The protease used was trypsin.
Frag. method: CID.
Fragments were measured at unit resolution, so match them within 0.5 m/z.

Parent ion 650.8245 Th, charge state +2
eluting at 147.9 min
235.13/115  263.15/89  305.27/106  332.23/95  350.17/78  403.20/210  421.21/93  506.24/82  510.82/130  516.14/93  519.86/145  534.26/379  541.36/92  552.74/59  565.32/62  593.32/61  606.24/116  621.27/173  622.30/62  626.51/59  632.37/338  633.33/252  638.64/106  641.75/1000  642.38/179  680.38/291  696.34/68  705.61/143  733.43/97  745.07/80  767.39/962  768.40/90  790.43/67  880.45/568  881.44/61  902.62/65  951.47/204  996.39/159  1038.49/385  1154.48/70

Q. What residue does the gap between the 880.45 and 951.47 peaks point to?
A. Gap: 71.02 | Match: alanine (A) | Residue mass: 71.04

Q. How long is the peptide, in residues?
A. 12 residues in total.

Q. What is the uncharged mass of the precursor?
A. Mass (neutral) 1299.634 Da, computed as (m/z − 1.00728) × 2.

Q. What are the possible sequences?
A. DFSALSDFLGTK, confident

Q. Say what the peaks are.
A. 235.13 = a2, 263.15 = b2, 305.27 = y3, 350.17 = b3, 403.20 = b4-H2O, 421.21 = b4, 506.24 = a5, 510.82 = y10-H2O²⁺, 516.14 = b5-H2O, 519.86 = y10²⁺, 534.26 = b5, 565.32 = y5, 621.27 = b6, 622.30 = b6 iso1, 641.75 = p-H2O²⁺, 680.38 = y6, 767.39 = y7, 768.40 = y7 iso1, 880.45 = y8, 881.44 = y8 iso1, 951.47 = y9, 996.39 = b9, 1038.49 = y10, 1154.48 = b11

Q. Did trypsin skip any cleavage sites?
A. Missed cleavages: none.